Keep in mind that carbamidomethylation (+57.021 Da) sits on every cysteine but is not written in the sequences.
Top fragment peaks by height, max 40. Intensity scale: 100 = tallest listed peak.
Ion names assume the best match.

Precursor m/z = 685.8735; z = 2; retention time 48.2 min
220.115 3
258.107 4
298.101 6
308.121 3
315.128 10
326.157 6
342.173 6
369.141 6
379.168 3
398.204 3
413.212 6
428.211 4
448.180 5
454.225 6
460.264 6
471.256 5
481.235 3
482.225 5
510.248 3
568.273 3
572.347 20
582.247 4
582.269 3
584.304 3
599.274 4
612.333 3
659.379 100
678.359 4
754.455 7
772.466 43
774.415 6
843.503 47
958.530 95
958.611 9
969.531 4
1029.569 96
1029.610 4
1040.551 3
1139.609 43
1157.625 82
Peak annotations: 572.347 [y5] | 659.379 [y6 +S] | 772.466 [y7 +L] | 843.503 [y8 +A] | 958.530 [y9 +D] | 1029.569 [y10 +A] | 1157.625 [y11 +Q] | 342.173 [b3 +NVQ] | 413.212 [b4 +A] | 599.274 [b6 +DA] | 754.455 [y7-18] | 471.256 [y9-17^2+] | 1139.609 [y11-18] | 582.247 [b6-17] | 258.107 [int ADA] | 315.128 [int QAD]
Match: NVQADALSINAVR (confident, 99%)
Formula: C57H99N19O20
Monoisotopic mass: 1369.7314 Da
Error: +0.8 ppm
Explained intensity: 84%
Bond coverage: 7 of 12
Observed mass: 1369.732 Da
Order not fixed by the main ion series: N1-V2, I9-R13

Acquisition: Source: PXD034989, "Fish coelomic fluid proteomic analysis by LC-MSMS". For digestion, trypsin was used. The peptides were measured on timsTOF Pro.